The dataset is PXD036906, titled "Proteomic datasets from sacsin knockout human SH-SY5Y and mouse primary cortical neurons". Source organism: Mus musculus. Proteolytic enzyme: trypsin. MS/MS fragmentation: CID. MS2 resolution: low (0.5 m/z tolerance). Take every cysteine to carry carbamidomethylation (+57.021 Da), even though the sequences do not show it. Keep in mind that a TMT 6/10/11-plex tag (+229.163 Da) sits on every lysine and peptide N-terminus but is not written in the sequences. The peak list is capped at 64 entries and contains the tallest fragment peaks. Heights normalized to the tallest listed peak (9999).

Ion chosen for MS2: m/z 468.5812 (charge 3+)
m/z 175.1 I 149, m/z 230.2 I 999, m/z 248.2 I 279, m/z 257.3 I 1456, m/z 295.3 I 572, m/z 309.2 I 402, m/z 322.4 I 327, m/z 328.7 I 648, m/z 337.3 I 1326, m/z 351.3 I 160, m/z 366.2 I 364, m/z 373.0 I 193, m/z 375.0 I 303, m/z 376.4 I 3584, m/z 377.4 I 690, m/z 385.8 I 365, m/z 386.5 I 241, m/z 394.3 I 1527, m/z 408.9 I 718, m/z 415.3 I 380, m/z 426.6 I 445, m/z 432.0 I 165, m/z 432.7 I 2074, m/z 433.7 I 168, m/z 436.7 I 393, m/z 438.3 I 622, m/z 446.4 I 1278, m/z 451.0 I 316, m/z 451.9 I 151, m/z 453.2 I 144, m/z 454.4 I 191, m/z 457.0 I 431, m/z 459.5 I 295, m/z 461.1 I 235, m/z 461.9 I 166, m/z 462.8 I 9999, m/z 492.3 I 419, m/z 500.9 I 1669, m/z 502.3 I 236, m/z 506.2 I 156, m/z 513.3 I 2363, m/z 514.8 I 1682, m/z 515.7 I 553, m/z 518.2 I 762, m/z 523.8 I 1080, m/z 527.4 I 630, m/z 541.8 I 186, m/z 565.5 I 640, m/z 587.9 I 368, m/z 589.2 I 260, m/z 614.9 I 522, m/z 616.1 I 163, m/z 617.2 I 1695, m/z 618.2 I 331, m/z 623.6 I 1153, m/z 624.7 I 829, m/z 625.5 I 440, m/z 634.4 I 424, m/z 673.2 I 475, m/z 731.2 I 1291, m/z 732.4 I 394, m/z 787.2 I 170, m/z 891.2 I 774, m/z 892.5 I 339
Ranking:
1) ACGVNCHK (0.99)
Molecular formula: C52[13C]8H100N16[15N]2O16S2 | Calculated monoisotopic mass: 1402.7215 Da | Bonds covered: 6 of 7 | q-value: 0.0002 | From protein: RAS guanyl-releasing protein 2 (Rasgrp2, Q9QUG9) | Residues: 531-538 | Species: Mus musculus | Order not fixed by the main ion series: A1-C2
Peak assignments: 376.4 y1 | 513.3 y2 | 257.3 y2++ | 673.2 y3 | 337.3 y3++ | 394.3 y4++ | 461.1 b2 | 518.2 b3 | 617.2 b4 | 309.2 b4++ | 731.2 b5 | 366.2 b5++ | 891.2 b6 | 446.4 b6++ | 514.8 b7++ | 462.8 p-H2O+++ | 377.4 y1 isotope | 618.2 b4 isotope | 732.4 b5 isotope